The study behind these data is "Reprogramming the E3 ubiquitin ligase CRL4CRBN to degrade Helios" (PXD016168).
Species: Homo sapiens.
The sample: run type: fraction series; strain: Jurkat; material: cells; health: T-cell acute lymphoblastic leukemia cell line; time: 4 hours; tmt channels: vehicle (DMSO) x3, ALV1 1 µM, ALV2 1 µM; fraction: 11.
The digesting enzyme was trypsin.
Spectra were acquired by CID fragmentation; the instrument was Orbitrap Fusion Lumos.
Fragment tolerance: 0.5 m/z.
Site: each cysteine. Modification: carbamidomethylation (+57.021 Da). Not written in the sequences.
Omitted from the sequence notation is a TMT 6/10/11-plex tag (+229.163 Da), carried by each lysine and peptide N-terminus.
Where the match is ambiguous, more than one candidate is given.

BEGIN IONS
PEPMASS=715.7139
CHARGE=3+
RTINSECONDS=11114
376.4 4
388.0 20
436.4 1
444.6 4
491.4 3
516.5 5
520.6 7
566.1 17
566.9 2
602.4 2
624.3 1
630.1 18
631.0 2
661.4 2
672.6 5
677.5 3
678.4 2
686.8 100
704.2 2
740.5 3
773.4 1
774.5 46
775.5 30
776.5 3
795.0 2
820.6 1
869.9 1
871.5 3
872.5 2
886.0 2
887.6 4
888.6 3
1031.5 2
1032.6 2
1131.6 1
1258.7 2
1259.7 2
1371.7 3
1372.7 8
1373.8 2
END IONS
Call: MEGNPICVQIPWDK
Assignment confidence: firm, 99%
Molecular formula: C90[13C]8H155N21[15N]2O26S2 | Monoisotopic mass: 2144.1164 Da | Mass error: +1.6 ppm | Explained intensity: 86% | Protein: Cryptochrome-1 (CRY1, Q16526) | Organism: Homo sapiens | Measured neutral mass: 2144.120 Da
Labelled peaks:
376.4: y1
491.4: y2
677.5: y3
774.5: y4
388.0: y4 2+
887.6: y5
444.6: y5 2+
661.4: b4
871.5: b6
1031.5: b7
516.5: b7 2+
566.1: b8 2+
1258.7: b9
630.1: b9 2+
1371.7: b10
686.8: b10 2+
740.5: b5-H2O
678.4: y3 isotope
775.5: y4 isotope
872.5: b6 isotope
888.6: y5 isotope
1259.7: b9 isotope